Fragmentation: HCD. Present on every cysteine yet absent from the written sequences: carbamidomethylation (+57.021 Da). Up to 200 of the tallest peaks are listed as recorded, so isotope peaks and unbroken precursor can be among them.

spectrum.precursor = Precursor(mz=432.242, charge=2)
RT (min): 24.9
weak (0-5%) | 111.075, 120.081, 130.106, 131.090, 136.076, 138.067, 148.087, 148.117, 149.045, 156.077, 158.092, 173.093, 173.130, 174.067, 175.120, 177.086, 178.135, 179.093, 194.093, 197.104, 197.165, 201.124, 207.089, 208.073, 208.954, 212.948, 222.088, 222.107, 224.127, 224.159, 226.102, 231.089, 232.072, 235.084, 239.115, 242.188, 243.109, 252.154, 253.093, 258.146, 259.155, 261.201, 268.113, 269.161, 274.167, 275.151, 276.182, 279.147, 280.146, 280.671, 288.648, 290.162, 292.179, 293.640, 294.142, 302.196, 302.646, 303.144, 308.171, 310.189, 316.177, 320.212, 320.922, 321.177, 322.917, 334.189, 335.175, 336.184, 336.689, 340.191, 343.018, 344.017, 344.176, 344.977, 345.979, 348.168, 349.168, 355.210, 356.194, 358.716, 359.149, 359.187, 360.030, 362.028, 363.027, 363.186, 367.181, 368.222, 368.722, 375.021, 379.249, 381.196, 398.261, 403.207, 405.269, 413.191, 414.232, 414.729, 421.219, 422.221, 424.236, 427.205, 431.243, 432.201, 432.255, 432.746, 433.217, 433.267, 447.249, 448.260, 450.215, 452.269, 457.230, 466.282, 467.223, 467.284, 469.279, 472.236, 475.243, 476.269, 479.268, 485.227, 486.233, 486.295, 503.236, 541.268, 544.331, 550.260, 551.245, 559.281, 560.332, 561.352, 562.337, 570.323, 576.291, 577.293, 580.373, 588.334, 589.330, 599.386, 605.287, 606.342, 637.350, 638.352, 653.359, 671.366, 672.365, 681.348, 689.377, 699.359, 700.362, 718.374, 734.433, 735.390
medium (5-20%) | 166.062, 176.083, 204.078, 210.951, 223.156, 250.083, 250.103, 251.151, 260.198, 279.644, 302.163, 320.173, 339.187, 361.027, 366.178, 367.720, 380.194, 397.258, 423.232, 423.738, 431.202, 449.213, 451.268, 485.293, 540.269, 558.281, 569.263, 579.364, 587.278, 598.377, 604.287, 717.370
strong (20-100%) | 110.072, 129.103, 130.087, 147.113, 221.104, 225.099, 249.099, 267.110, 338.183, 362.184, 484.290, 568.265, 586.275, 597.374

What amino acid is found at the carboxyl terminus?
K (lysine).

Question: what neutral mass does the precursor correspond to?
Using (m/z − 1.00728) × 2, the mass is 862.469 Da.

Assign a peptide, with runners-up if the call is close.
EHLSHIK
Confidence in the match: 99%
Lower-ranked matches: none

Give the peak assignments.
147.113 (y1); 260.198 (y2); 397.258 (y3); 484.290 (y4); 597.374 (y5); 734.433 (y6); 367.720 (y6++); 267.110 (b2); 380.194 (b3); 467.223 (b4); 604.287 (b5); 302.646 (b5++); 717.370 (b6); 359.187 (b6++); 129.103 (y1-H2O); 130.087 (y1-NH3); 242.188 (y2-H2O); 379.249 (y3-H2O); 466.282 (y4-H2O); 579.364 (y5-H2O); 358.716 (y6-H2O++); 249.099 (b2-H2O); 362.184 (b3-H2O); 449.213 (b4-H2O); 586.275 (b5-H2O); 293.640 (b5-H2O++); 699.359 (b6-H2O); 239.115 (a2); 576.291 (a5); 689.377 (a6); 173.130 (LS-CO internal); 197.104 (SH-CO internal); 201.124 (LS internal); 207.089 (SH-H2O internal); 223.156 (HL-CO internal); 225.099 (SH internal); 251.151 (HL internal); 320.173 (HLS-H2O internal); 338.183 (HLS internal); 451.268 (LSHI internal); 475.243 (HLSH internal); 110.072 (H immonium); 111.075 (H immonium isotope); 130.106 (y1-H2O isotope); 131.090 (y1-NH3 isotope); 148.117 (y1 isotope); 224.159 (HL-CO internal isotope); 226.102 (SH internal isotope); 250.103 (b2-H2O isotope); 252.154 (HL internal isotope); 261.201 (y2 isotope); 268.113 (b2 isotope); 294.142 (b5-H2O++ isotope); 321.177 (HLS-H2O internal isotope); 339.187 (HLS internal isotope); 340.191 (HLS internal 2nd isotope); 363.186 (b3-H2O isotope); 368.222 (y6++ isotope); 368.722 (y6++ 2nd isotope); 381.196 (b3 isotope); 398.261 (y3 isotope); 450.215 (b4-H2O isotope); 452.269 (LSHI internal isotope); 467.284 (y4-H2O isotope); 485.293 (y4 isotope); 486.295 (y4 2nd isotope); 577.293 (a5 isotope); 587.278 (b5-H2O isotope); 598.377 (y5 isotope); 599.386 (y5 2nd isotope); 605.287 (b5 isotope); 700.362 (b6-H2O isotope); 718.374 (b6 isotope)

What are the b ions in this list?
b2, b3, b4, b5 and b6.

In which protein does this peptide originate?
THO complex subunit 7 (THOC7, Q6I9Y2), residues 147 to 153.